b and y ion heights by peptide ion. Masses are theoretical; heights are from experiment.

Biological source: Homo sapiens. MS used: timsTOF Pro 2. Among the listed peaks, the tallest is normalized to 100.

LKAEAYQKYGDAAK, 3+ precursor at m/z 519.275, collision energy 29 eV
242.1863	34	b2
289.1870	39	y3
404.2140	60	y4
440.7298	100	y8^2+
461.2354	19	y5
557.7800	55	y10^2+
622.3013	79	y11^2+
624.2988	31	y6
657.8199	49	y12^2+
676.3665	16	b6
752.3937	22	y7
880.4523	49	y8
932.5200	54	b8
1043.5156	36	y9
1114.5527	31	y10

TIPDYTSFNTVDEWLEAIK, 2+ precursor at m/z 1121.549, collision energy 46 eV
331.2340	14	y3
460.2766	100	y4
573.3607	46	y5
691.3297	53	b6
1102.5779	27	y9
1203.6256	60	y10
1317.6685	63	y11

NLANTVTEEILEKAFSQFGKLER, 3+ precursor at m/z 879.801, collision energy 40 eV
228.1343	45	b2
413.2143	25	b4
776.9277	29	y13^2+
1013.0362	48	y17^2+
1062.5704	27	y18^2+
1111.5895	30	y9
1113.0942	22	y19^2+
1170.1157	50	y20^2+
1205.6343	100	y21^2+
1310.7216	37	y11

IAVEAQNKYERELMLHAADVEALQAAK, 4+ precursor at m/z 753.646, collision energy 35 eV
413.2395	61	b4
427.7402	82	b8^2+
484.2766	100	b5
612.3351	29	b6
838.4272	73	b14^2+
944.5048	14	y9
1092.0493	78	b19^2+

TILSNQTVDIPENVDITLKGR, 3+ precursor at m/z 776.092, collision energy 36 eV
215.1390	60	b2
328.2231	45	b3
344.2292	25	y6^2+
360.2354	9	y3
401.7427	59	y7^2+
415.2551	38	b4
451.2769	9	y8^2+
473.3195	42	y4
508.2984	41	y9^2+
529.2980	18	b5
572.8196	46	y10^2+
574.3671	55	y5
621.3461	100	y11^2+
657.3566	41	b6
677.8881	73	y12^2+
687.4512	77	y6
735.4016	83	y13^2+
758.4043	52	b7
784.9358	73	y14^2+
802.4781	38	y7
835.4596	70	y15^2+
857.4727	8	b8
901.5466	59	y8
956.5104	74	y17^2+
972.4996	33	b9
1000.0264	18	y18^2+
1015.5895	40	y9
1048.0677	29	b19^2+
1056.5684	48	y19^2+
1085.5837	24	b10
1144.6321	24	y10
1241.6848	57	y11
1354.7689	30	y12
1469.7958	19	y13
1568.8643	35	y14
1669.9120	8	y15